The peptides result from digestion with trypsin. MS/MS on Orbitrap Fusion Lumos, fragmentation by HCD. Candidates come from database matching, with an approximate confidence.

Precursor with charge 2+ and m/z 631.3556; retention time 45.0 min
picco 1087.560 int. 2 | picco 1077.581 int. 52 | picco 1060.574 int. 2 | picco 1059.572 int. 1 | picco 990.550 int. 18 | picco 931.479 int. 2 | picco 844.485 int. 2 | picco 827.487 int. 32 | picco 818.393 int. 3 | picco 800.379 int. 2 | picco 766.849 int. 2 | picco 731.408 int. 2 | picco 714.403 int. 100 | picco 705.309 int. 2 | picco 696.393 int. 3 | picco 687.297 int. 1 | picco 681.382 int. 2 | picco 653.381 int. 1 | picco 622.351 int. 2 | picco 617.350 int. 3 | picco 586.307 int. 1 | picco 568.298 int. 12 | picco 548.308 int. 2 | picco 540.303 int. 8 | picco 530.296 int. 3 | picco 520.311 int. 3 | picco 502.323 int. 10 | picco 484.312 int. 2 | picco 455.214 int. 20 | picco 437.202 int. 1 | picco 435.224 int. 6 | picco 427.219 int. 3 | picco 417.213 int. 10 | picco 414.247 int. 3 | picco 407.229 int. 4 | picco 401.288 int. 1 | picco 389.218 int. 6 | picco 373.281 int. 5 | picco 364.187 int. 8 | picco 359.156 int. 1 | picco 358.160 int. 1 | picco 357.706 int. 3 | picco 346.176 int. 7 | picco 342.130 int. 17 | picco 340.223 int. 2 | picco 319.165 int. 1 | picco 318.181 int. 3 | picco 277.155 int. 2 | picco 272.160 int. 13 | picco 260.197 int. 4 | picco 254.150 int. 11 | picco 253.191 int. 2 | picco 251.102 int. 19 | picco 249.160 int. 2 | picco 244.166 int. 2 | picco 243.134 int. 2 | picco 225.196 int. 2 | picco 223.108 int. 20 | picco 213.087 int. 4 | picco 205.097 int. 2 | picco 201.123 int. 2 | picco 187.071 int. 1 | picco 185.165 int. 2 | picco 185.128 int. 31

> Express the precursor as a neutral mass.
Multiplying (m/z − 1.00728) by 2 gives a neutral mass of 1260.697 Da.

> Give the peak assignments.
b2 185.128; internal LS 201.123; internal PD 213.087; internal SY-CO 223.108; internal EL 243.134; a3 244.166; internal YL-CO 249.160; internal SY 251.102; b3-H2O 254.150; y2 260.197; b3 272.160; internal YL 277.155; internal PDE 342.130; internal LSY-H2O 346.176; y6 2+ 357.706; internal DEL 358.160; internal LSY 364.187; y3 373.281; a4 407.229; y7 2+ 414.247; b4-H2O 417.213; b4 435.224; internal LPDE 455.214; y4-H2O 484.312; y4 502.323; a5 520.311; b5-H2O 530.296; b5 548.308; internal PDELL 568.298; y5 617.350; parent-H2O 2+ 622.351; y6-H2O 696.393; y6 714.403; y7 827.487; y8 990.550; y9-H2O 1059.572; y9-H2O isotope 1060.574; y9 1077.581

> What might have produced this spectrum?
ALSYLPDELLK (99%)

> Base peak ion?
The peak at m/z 714.403 comes from y6, that is, the last 6 residues (PDELLK), charge 1+.

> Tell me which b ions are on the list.
b2, b3, b4 and b5.

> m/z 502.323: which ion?
The signal at m/z 502.323 corresponds to y4, namely the last 4 residues (ELLK), charge 1+.